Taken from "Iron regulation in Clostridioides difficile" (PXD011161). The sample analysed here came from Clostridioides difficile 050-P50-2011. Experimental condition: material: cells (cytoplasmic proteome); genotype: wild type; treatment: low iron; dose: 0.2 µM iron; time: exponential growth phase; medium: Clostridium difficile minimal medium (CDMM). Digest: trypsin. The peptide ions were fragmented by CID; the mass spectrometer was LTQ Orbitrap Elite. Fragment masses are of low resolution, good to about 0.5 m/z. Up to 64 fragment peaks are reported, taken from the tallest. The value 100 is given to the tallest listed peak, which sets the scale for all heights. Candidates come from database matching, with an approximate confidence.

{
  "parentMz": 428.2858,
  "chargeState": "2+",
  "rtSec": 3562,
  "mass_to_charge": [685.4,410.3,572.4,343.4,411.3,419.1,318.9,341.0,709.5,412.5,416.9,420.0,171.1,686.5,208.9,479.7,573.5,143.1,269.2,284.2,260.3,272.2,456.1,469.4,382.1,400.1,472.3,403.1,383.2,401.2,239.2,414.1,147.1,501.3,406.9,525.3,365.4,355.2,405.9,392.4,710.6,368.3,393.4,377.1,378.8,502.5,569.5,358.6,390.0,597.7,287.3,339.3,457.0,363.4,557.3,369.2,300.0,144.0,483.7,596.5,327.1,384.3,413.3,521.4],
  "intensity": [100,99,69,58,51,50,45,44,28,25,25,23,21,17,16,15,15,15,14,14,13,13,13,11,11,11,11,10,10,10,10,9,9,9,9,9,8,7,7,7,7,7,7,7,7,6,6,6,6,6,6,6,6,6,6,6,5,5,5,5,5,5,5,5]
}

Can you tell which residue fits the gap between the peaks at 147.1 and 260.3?
A residue mass of 113.1, that of leucine or isoleucine (L/I), matches the observed gap of 113.2.

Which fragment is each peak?
  147.1 y1
  260.3 y2
  501.3 y4
  572.4 y5
  685.4 y6
  343.4 y6++
  400.1 y7++
  171.1 b2
  284.2 b3
  355.2 b4
  596.5 b6
  709.5 b7
  143.1 a2
  419.1 prec-H2O++
  573.5 y5 13C
  686.5 y6 13C
  710.6 b7 13C

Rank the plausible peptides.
{"GLIAQILK": "99%"}

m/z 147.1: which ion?
The ion y1 gives the peak at m/z 147.1; it corresponds to the last residue (K), charge 1+.